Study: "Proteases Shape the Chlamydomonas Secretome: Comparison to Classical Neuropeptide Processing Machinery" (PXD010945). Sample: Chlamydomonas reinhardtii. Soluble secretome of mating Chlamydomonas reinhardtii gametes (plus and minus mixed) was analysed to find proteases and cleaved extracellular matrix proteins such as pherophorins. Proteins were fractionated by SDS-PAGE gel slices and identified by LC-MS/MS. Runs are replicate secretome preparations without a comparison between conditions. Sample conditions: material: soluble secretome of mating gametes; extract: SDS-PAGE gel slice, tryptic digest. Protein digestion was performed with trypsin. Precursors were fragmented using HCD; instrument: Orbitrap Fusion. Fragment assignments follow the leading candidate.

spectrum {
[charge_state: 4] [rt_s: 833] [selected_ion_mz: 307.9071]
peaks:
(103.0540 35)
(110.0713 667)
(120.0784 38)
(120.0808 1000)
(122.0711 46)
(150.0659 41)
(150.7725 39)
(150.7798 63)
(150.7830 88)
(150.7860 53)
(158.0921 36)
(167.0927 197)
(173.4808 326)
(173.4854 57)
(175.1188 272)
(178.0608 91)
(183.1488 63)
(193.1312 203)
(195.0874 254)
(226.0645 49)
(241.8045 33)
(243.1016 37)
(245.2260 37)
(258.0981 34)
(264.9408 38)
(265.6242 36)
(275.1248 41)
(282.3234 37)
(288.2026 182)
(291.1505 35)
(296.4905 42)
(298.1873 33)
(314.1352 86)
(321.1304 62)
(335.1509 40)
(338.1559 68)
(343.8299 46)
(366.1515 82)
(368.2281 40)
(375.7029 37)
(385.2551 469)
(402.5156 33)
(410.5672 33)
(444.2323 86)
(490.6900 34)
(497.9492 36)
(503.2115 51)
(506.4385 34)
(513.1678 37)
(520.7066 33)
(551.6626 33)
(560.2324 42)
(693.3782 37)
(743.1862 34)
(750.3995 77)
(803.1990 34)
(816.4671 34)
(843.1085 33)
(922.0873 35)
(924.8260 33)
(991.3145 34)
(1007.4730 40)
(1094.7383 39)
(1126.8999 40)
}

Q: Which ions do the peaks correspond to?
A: immonium F 120.08; immonium H 110.07; y3 385.26; y1 175.12; int GH 195.09; y3²⁺ 193.13; int GH-CO 167.09; y2 288.20; y8²⁺ 444.23; int HGGN 366.15; y7 750.40; y8³⁺ 296.49; int HH 275.12; y3-NH3 368.23; y7²⁺ 375.70; y6 693.38; y1-NH3 158.09

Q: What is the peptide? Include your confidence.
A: FGHHGGNHPIR (almost certain, 99%)

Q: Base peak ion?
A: The peak at m/z 120.0808 is immonium F: the immonium ion of phenylalanine.

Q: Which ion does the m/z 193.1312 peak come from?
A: m/z 193.1312 is y3²⁺: the last 3 residues (PIR), charge 2+.

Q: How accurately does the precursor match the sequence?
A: The calculated m/z equals 307.9075; accordingly, the error equals -1.4 ppm.